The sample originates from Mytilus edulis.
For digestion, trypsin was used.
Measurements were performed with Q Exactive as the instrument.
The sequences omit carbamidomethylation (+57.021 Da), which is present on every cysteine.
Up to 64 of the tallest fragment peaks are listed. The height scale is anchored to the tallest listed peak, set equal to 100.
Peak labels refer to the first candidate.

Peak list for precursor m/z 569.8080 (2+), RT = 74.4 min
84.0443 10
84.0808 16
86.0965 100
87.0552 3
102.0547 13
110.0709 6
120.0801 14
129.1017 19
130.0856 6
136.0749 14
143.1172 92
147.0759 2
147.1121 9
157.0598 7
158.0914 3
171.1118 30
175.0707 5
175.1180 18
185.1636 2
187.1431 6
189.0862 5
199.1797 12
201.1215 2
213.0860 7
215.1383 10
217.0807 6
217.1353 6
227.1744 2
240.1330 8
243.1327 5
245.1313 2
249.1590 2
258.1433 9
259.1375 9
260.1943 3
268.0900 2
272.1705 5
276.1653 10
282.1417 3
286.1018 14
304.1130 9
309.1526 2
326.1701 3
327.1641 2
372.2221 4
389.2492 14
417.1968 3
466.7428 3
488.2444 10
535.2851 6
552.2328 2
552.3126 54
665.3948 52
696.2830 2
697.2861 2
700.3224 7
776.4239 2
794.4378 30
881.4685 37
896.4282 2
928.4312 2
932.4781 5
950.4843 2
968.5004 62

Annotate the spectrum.
84.0443 is imm. E-H2O, 86.0965 is imm. L/I, 102.0547 is imm. E, 136.0749 is imm. Y, 143.1172 is a2, 147.0759 is int SS-CO, 157.0598 is int SS-H2O, 158.0914 is y1-NH3, 171.1118 is b2, 175.0707 is int SS, 175.1180 is y1, 187.1431 is int LT-CO, 189.0862 is int SE-CO, 201.1215 is int LS, 215.1383 is int LT, 217.0807 is int SE, 240.1330 is b3-H2O, 243.1327 is int EI, 258.1433 is b3, 259.1375 is y2-NH3, 276.1653 is y2, 286.1018 is int SSE-H2O, 304.1130 is int SSE, 327.1641 is b4-H2O, 372.2221 is y3-NH3, 389.2492 is y3, 417.1968 is int LSSE, 535.2851 is y4-NH3, 552.3126 is y4, 665.3948 is y5, 776.4239 is y6-H2O, 794.4378 is y6, 881.4685 is y7, 950.4843 is y8-H2O, 968.5004 is y8

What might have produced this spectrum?
GLSSEIYLTR
Confidence: very high, 99%